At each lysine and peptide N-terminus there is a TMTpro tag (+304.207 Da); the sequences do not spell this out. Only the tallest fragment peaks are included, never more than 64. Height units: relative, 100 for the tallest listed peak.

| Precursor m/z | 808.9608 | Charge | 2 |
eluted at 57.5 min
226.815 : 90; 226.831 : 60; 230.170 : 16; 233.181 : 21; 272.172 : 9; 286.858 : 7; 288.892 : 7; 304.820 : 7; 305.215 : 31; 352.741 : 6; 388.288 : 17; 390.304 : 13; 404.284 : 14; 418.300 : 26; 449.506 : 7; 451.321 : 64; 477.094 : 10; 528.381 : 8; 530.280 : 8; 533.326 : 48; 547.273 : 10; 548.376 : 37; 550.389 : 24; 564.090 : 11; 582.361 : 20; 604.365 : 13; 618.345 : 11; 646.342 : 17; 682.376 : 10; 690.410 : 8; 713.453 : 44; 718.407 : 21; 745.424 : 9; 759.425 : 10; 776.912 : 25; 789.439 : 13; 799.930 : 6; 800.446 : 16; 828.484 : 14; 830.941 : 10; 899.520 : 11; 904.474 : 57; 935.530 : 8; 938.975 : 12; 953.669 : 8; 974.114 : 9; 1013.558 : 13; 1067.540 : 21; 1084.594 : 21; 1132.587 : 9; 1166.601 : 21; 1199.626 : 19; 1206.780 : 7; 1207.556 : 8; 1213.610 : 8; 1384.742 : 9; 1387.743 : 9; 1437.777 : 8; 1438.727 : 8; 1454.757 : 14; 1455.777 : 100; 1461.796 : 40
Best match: IDANADYVK
Assignment confidence: 99%
PTMs: only the fixed ones; Chemical formula: C60[13C]14H119N13[15N]4O22; Calculated monoisotopic mass: 1615.9067 Da; Precursor error: +0.2 ppm; Explained intensity: 41%; Bond coverage: 8 of 8; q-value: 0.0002; Protein match: Uncharacterized protein (Bd2922, Q6MJ61); Organism: Bdellovibrio bacteriovorus; Order not fixed by the main ion series: none
Marked peaks: 305.215 = whole tag | 390.304 = a(1) | 418.300 = b(1) | 451.321 = y(1) | 533.326 = b(2) | 550.389 = y(2) | 604.365 = b(3) | 690.410 = a(4) | 713.453 = y(3) | 718.407 = b(4) | 789.439 = b(5) | 800.446 = precursor-NH3 2+ | 828.484 = y(4) | 899.520 = y(5) | 904.474 = b(6) | 1013.558 = y(6) | 1067.540 = b(7) | 1084.594 = y(7) | 1166.601 = b(8) | 1199.626 = y(8)

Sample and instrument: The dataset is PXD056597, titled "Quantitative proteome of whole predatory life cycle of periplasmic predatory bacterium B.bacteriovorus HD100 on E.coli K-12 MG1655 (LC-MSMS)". The sample comes from Bdellovibrio bacteriovorus HD100. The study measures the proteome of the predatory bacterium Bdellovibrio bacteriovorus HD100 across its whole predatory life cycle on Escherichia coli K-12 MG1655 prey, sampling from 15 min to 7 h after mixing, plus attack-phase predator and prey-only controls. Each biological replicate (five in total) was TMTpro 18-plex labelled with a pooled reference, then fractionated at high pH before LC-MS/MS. Sample conditions: strain: HD100 and K-12 MG1655; material: cell pellet; genotype: wild type; medium: Ca/HEPES buffer. Digestion: trypsin. Mass spectrometer used: Orbitrap Fusion Lumos.